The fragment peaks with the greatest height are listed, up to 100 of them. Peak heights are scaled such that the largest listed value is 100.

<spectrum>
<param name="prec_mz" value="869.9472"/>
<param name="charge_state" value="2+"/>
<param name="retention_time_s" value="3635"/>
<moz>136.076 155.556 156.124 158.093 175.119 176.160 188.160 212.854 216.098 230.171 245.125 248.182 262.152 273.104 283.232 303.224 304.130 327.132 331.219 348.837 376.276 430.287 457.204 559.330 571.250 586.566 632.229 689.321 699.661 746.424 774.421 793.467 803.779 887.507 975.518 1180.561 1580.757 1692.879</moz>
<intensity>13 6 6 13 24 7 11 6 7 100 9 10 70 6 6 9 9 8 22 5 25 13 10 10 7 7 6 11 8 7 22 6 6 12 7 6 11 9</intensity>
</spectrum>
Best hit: [TMT6plex]-TVESQLYTNPDSR (99%)
Modifications: a TMT 6/10/11-plex tag on the N-terminus
Monoisotopic mass: 1737.8736 Da
Bonds covered: 8 of 12
Protein's organism: Mus musculus
Neutral mass: 1737.880 Da
Order taken from the database: S4-Q5, T8-D11
Fragment assignments:
- 175.119: y1
- 262.152: y2
- 689.321: y6
- 1180.561: y10
- 331.219: b1
- 430.287: b2
- 559.330: b3
- 774.421: b5
- 887.507: b6
- 158.093: y1-NH3
- 245.125: y2-NH3
- 457.204: y4-NH3
- 571.250: y5-NH3
- 303.224: a1
- 746.424: a5
- 216.098: internal SQ
- 327.132: internal NPD
- 136.076: imm Y
- 230.171: intact tag

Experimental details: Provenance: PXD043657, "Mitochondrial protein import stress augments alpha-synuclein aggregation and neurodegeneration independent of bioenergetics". Material from Mus musculus was analysed. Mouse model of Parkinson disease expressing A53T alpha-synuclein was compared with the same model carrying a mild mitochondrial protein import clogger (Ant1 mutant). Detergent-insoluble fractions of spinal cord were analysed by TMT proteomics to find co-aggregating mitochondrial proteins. The sample: material: spinal cord, Triton X-100 insoluble fraction; extract: 0.5% Triton X-100 insoluble fraction. Protease used: trypsin. For these measurements the instrument was Orbitrap Fusion Lumos.